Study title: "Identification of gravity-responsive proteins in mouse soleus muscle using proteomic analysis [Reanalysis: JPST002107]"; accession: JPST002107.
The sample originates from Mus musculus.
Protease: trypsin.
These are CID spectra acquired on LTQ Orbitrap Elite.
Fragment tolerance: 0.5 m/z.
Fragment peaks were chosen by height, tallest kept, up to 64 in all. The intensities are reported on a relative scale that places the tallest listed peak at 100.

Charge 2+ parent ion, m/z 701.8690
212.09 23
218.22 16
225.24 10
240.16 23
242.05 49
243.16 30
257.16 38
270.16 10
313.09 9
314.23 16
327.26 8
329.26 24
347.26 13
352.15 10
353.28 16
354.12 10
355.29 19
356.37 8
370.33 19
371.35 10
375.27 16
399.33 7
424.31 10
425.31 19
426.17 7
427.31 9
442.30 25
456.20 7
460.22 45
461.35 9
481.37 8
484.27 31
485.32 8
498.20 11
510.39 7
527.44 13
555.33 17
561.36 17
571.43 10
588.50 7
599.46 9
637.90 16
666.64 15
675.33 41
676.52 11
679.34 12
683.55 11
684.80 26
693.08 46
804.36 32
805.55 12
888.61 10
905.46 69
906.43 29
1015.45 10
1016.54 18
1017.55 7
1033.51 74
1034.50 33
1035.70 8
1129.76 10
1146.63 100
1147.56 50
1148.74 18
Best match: [Carbamidomethyl]-AKLQTENGELSR
Match probability: 0.65
Competing matches: AK[Carbamidomethyl]LQTENGELSR (confidence 0.10); anything else (confidence 0.25)
Neutral mass: 1401.723 Da
Annotated peaks, taking the likeliest candidate: 1146.63 is y10; 1033.51 is y9; 905.46 is y8; 1147.56 is y10 13C; 693.08 is p-H2O^2; 675.33 is y6; 257.16 is b2; 1034.50 is y9 13C; 804.36 is y7; 906.43 is y8 13C; 240.16 is b2-NH3; 370.33 is b3; 561.36 is y5; 637.90 is y11^2; 375.27 is y3; 353.28 is b3-NH3; 805.55 is y7 13C; 676.52 is y6 13C; 498.20 is b4; 1015.45 is y9-H2O; 571.43 is a5 or b10^2; 599.46 is b5; 481.37 is b4-NH3